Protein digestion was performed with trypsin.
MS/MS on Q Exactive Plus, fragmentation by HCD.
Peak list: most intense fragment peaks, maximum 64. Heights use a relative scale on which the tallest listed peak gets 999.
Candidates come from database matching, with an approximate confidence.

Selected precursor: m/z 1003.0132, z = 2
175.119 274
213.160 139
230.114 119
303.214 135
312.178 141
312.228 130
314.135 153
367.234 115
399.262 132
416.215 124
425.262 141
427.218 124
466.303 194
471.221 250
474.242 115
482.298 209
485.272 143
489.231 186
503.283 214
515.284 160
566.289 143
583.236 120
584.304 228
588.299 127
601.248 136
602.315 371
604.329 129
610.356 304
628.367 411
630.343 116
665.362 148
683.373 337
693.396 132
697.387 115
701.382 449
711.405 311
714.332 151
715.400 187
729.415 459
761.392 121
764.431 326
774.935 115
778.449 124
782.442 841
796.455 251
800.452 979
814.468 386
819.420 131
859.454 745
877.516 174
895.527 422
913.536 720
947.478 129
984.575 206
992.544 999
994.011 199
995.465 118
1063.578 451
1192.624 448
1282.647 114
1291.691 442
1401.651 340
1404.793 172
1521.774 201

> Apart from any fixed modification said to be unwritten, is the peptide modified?
No, none to report.

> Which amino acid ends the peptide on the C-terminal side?
It is arginine (R).

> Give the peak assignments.
y8 = 992.54, y15++ = 859.45, y9 = 1063.58, y10 = 1192.62, y11 = 1291.69, y1 = 175.12, prec-H2O++ = 994.01, int. SEP = 314.14, b7 = 714.33, y3 = 425.26, y2 = 312.18, b6 = 601.25, y10-NH3++ = 588.30, int. PSEI = 427.22, b6-H2O = 583.24, b10-H2O = 995.47

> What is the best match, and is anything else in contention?
1. ASEPSEIVEAPHSFVIHR: 0.99

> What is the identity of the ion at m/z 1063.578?
m/z 1063.578 = y9; the last 9 residues (APHSFVIHR), charge 1+.

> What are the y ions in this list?
y1, y2, y3, y8, y9, y10, y11 and y15.

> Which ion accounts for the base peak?
For m/z 992.544, the assignment is y8: the last 8 residues (PHSFVIHR), charge 1+.